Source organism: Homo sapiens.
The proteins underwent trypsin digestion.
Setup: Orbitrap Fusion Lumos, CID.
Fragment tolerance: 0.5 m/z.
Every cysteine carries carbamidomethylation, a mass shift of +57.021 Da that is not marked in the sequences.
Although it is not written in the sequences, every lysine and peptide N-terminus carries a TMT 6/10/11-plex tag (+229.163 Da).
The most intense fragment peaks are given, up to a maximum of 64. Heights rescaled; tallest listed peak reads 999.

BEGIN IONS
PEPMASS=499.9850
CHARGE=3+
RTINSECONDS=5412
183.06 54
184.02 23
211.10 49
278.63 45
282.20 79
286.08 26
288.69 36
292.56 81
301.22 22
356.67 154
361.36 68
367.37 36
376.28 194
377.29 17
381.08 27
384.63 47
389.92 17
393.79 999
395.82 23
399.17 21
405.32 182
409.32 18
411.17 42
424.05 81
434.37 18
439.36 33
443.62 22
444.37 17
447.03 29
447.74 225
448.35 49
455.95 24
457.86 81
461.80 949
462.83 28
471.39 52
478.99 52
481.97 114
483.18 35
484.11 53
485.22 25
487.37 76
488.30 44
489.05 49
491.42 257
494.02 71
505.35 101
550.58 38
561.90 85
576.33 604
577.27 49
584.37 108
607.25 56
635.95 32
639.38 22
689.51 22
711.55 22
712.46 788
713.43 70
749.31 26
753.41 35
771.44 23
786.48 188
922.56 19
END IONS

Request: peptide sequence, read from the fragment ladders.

The precursor, m/z 499.9850 with charge state 3+, has neutral mass 1496.933 Da.

y ladder (C-terminus first), start = water + proton (19.018):
y1 376.28: +357.26 = K(+229.16)
y2 505.35: +129.07 = E
y3 576.33: +70.98 = A
y4 689.51: +113.18 = L/I
y5 786.48: +96.97 = P
Between the last y ion and the whole peptide (MH+): 711.46 = a gap of unknown composition

b ladder, starting at 1.007 for a proton, read from the N-terminus:
b2 471.39: +470.38 = a mass that would fit L/I + Q, after taking off the terminal +229.16
b3 584.37: +112.98 = L/I
b4 712.46: +128.09 = Q
b6 922.56: +210.10 = a mass that would fit L/I + P
Remainder from the last b ion to MH+ minus water: 557.37 = a gap of unknown composition

Sequence with mass gaps: (470.38 Da)LQPLAEK. I and L are not distinguished.

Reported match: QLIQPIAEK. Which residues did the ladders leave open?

- [+229.1629]-QL: calculated 470.306, observed 470.38
The peptide's calculated mass is 1496.933 Da.

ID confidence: 99%
Marked peaks: 288.69 (y3++), 356.67 (b4++), 376.28 (y1), 377.29 (y1 13C), 393.79 (y5++), 405.32 (b5++), 457.86 (y6++), 461.80 (b6++), 471.39 (b2), 487.37 (y2-H2O), 505.35 (y2), 561.90 (b8++ or y8-H2O++), 576.33 (y3), 577.27 (y3 13C), 584.37 (b3), 689.51 (y4), 712.46 (b4), 713.43 (b4 13C), 786.48 (y5), 922.56 (b6)